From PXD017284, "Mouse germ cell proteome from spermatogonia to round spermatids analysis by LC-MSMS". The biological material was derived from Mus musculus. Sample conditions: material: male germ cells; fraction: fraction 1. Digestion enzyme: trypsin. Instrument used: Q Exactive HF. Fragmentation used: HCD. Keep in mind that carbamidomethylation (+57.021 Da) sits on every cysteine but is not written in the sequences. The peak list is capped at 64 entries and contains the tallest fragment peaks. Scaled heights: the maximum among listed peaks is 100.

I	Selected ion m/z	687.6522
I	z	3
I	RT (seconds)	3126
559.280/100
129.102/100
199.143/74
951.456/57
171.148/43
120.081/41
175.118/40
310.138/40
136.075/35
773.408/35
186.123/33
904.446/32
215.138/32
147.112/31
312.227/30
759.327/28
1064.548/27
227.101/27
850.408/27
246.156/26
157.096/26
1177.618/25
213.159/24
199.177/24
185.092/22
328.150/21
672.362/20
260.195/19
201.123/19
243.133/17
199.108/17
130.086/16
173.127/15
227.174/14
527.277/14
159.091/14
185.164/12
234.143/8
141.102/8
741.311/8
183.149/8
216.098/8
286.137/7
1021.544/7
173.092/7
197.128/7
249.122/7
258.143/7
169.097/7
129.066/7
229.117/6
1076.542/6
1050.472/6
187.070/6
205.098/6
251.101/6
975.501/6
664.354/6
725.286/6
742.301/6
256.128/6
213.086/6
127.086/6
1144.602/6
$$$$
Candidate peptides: {"TNQNDSVPETAMTLPSEAR": 0.99}
Theoretical neutral mass: 2059.9480 Da
Source protein: Leucine-rich repeat-containing protein 40 (Lrrc40, Q9CRC8)
Fragment annotation: y5 (559.280); y1 (175.118); internal-PET-H2O (310.138); y7 (773.408); y8 (904.446); b7 (759.327); y16-H2O++ (850.408); y2 (246.156); internal-PET (328.150); y6 (672.362); b7-H2O (741.311); b2 (216.098); y10 (1076.542); y9 (975.501); b7-NH3 (742.301)
Looks chimeric with: VVLLTGETSTDLK/2 at m/z 688.38, with y1 (147.112); b2 (199.143); y2 (260.195); b3 (312.227); y6 (664.354); y9 (951.456); y10 (1064.548)